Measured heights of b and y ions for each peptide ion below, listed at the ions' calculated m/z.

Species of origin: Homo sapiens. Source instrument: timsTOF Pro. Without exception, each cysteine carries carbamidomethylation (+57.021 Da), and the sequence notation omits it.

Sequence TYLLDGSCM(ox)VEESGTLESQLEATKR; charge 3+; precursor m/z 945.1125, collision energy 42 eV
(378.202 100) (b3)
(606.313 92) (b5)
(359.216 89) (y6++)
(265.118 82) (b2)
(1228.568 69) (y22++)
(1042.485 58) (y18++)
(839.418 54) (y15++)
(710.376 54) (y13++)
(1285.110 52) (y23++)
(962.470 47) (y17++)
(604.341 45) (y5)
(1086.001 45) (y19++)
(404.262 42) (y3)
(1114.512 42) (y20++)
(466.762 40) (y8++)
(475.299 40) (y4)
(1172.026 33) (y21++)
(531.283 31) (y9++)
(717.425 31) (y6)
(750.367 30) (b7)
(932.516 19) (y8)
(1332.712 16) (y12)
(663.335 15) (b6)
(491.286 13) (b4)
(845.484 13) (y7)
(1061.559 8) (y9)
(1419.744 7) (y13)

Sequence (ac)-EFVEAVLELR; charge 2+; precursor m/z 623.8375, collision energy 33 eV
(829.478 100) (y7)
(700.435 84) (y6)
(629.398 78) (y5)
(319.129 72) (b2)
(530.330 70) (y4)
(928.546 58) (y8)
(618.277 39) (b5)
(418.197 38) (b3)
(288.203 36) (y2)
(547.240 33) (b4)
(417.246 26) (y3)
(717.345 22) (b6)
(1075.615 5) (y9)

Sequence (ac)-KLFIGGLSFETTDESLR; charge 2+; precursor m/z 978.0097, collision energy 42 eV
(504.278 100) (y4)
(601.371 100) (b5)
(544.349 89) (b4)
(1451.742 86) (b13)
(619.305 80) (y5)
(771.476 65) (b7)
(1411.670 65) (y13)
(658.392 61) (b6)
(431.265 57) (b3)
(1580.784 56) (b14)
(375.235 53) (y3)
(1005.577 45) (b9)
(821.400 43) (y7)
(1184.543 39) (y10)
(950.443 31) (y8)
(720.352 24) (y6)
(1524.754 24) (y14)
(1671.822 12) (y15)
(1354.649 11) (y12)

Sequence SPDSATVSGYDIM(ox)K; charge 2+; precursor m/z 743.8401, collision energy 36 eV
(745.336 100) (b8)
(829.376 66) (y7)
(458.188 65) (b5)
(300.119 36) (b3)
(1100.529 33) (y10)
(742.344 30) (y6)
(294.148 25) (y2)
(928.444 23) (y8)
(387.151 22) (b4)
(407.232 21) (y3)
(1029.492 19) (y9)
(802.358 18) (b9)
(1302.588 17) (y12)
(658.304 17) (b7)
(559.236 15) (b6)
(522.259 12) (y4)
(1080.448 11) (b11)
(685.323 11) (y5)
(965.421 5) (b10)
(1187.561 5) (y11)

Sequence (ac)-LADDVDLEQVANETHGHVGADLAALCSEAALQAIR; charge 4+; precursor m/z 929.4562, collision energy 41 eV
(600.383 100) (y5)
(742.457 94) (y7)
(457.193 87) (b4)
(958.532 82) (y9)
(359.240 58) (y3)
(871.500 46) (y8)
(671.288 44) (b6)
(616.327 43) (y11++)
(487.299 42) (y4)
(559.785 41) (y10++)
(671.420 39) (y6)
(1118.562 34) (y10)
(1115.006 30) (b21++)
(556.261 29) (b5)
(651.845 22) (y12++)
(1171.548 21) (b22++)
(288.203 18) (y2)
(342.166 18) (b3)
(1207.067 18) (b23++)
(784.372 18) (b7)
(1057.493 18) (b20++)
(479.769 17) (y9++)
(1288.138 16) (y25++)
(1140.542 15) (b10)
(1231.646 15) (y11)
(1379.143 15) (b26++)
(1454.665 13) (b13)
(1242.585 12) (b24++)
(993.464 11) (b18++)
(1302.683 8) (y12)
(1041.474 8) (b9)
(913.415 7) (b8)
(1252.619 7) (y24++)
(1299.128 4) (b25++)
(1373.721 4) (y13)
(1558.217 4) (b30++)

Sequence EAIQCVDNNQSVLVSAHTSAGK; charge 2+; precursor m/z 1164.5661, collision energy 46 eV
(600.310 100) (y6)
(758.379 97) (y8)
(701.329 93) (b6)
(671.347 83) (y7)
(463.251 82) (y5)
(1044.442 77) (b9)
(1284.691 75) (y13)
(362.203 72) (y4)
(1398.734 70) (y14)
(970.532 58) (y10)
(1172.500 55) (b10)
(1358.600 48) (b12)
(1627.803 43) (y16)
(442.230 37) (b4)
(602.260 35) (b5)
(930.399 33) (b8)
(1156.632 27) (y12)
(857.448 18) (y9)
(816.356 17) (b7)
(1069.600 17) (y11)

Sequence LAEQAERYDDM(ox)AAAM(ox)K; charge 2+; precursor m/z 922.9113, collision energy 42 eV
(294.148 100) (y2)
(442.230 83) (b4)
(654.295 71) (y6)
(436.222 58) (y4)
(769.322 39) (y7)
(1191.528 27) (b10)
(1076.501 13) (b9)

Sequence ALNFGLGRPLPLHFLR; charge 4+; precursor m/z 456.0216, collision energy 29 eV
(435.271 100) (y3)
(761.954 88) (y13++)
(992.604 69) (y8)
(572.330 65) (y4)
(685.414 56) (y5)
(688.420 56) (y12++)
(782.467 56) (y6)
(659.909 53) (y11++)
(603.367 51) (y10++)
(818.975 48) (y14++)
(895.551 41) (y7)
(448.279 30) (y7++)
(767.438 30) (b14++)

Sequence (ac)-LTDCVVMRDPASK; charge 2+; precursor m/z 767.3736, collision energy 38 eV
(402.235 100) (y4)
(234.145 37) (y2)
(305.182 36) (y3)
(517.262 36) (y5)
(730.344 32) (b6)
(1132.513 31) (b9)
(1162.571 29) (y10)
(673.363 25) (y6)
(861.384 23) (b7)
(1229.565 11) (b10)

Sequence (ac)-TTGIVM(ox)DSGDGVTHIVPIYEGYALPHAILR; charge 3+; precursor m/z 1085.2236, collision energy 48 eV
(706.436 100) (y6)
(415.219 86) (b4)
(245.113 65) (b2)
(620.346 55) (y11++)
(701.878 53) (y12++)
(527.314 50) (y9++)
(353.722 49) (y6++)
(445.782 48) (y8++)
(472.324 47) (y4)
(410.264 46) (y7++)
(819.520 43) (y7)
(514.287 42) (b5)
(1092.451 36) (b11)
(1641.779 35) (b16)
(288.203 33) (y2)
(890.557 33) (y8)
(1053.620 33) (y9)
(555.825 32) (y10++)
(1007.993 32) (b19++)
(609.383 31) (y5)
(806.946 30) (y14++)
(1110.642 24) (y10)
(1239.684 22) (y11)
(1239.661 14) (y23++)
(869.919 8) (b17++)

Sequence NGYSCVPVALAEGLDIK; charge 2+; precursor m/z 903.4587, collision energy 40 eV
(1125.651 100) (y11)
(335.135 74) (b3)
(681.266 57) (b6)
(674.372 40) (y6)
(422.167 37) (b4)
(582.198 35) (b5)
(260.197 32) (y2)
(929.530 30) (y9)
(1471.782 23) (y14)
(745.409 22) (y7)
(1061.508 22) (b10)
(545.329 21) (y5)
(1028.599 19) (y10)
(858.493 18) (y8)
(375.224 17) (y3)
(778.319 16) (b7)
(948.424 14) (b9)
(877.387 13) (b8)
(1261.588 12) (b12)
(488.308 10) (y4)
(1132.546 9) (b11)
(1384.750 5) (y13)
(1224.720 5) (y12)

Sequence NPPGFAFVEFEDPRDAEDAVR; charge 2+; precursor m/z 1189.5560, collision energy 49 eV
(345.224 100) (y3)
(1028.512 74) (y9)
(513.246 73) (b5)
(584.283 34) (b6)
(1106.531 33) (b10)
(660.331 25) (y6)
(1235.573 10) (b11)
(830.420 9) (b8)
(1350.600 9) (b12)

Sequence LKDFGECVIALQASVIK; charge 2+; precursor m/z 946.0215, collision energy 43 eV
(517.334 100) (y5)
(1201.697 87) (y11)
(446.297 81) (y4)
(359.265 69) (y3)
(690.346 69) (b6)
(242.186 68) (b2)
(942.598 67) (y9)
(758.477 66) (y7)
(1246.650 66) (b11)
(850.376 60) (b7)
(260.197 59) (y2)
(561.303 58) (b5)
(949.445 58) (b8)
(645.393 54) (y6)
(357.213 52) (b3)
(829.514 45) (y8)
(504.282 39) (b4)
(1062.529 22) (b9)
(1133.566 22) (b10)
(1041.667 13) (y10)